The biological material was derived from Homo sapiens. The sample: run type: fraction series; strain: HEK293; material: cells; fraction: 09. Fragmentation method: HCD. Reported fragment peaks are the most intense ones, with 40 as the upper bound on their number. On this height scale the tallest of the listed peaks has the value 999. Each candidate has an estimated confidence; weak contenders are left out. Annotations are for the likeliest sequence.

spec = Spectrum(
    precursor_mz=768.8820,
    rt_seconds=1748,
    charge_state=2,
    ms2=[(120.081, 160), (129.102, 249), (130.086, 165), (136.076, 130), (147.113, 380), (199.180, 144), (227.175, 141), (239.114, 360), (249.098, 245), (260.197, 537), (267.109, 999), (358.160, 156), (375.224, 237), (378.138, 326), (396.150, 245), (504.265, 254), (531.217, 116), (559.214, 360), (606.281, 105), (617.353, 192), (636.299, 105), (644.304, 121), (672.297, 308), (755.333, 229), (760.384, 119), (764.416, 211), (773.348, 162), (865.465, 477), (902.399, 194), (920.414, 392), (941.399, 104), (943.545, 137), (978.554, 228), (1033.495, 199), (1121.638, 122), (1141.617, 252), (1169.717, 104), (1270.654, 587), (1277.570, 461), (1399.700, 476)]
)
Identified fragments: 267.109 -> b2; 1270.654 -> y10; 260.197 -> y2; 865.465 -> y7; 1399.700 -> y11; 1277.570 -> b10; 920.414 -> b7; 147.113 -> y1; 559.214 -> b4; 239.114 -> a2; 378.138 -> b3-H2O; 672.297 -> b5; 504.265 -> y4; 1141.617 -> y9; 129.102 -> y1-H2O; 396.150 -> b3; 249.098 -> b2-H2O; 375.224 -> y3; 755.333 -> b6-H2O; 978.554 -> y8; 764.416 -> y6; 1033.495 -> b8; 902.399 -> b7-H2O; 617.353 -> y5; 130.086 -> y1-NH3; 773.348 -> b6; 120.081 -> immonium F; 358.160 -> int LED; 136.076 -> immonium Y; 644.304 -> a5; 531.217 -> a4
Call: HQ[+0.9840]EYITFLEDLK, confident, 99%
Bond coverage: 11 of 11; Source protein: Complement component 1 Q subcomponent-binding protein, mitochondrial (C1QBP, Q07021); Residues: 265-276; Species: Homo sapiens; Neutral mass: 1535.749 Da; Stretches of unproven order: none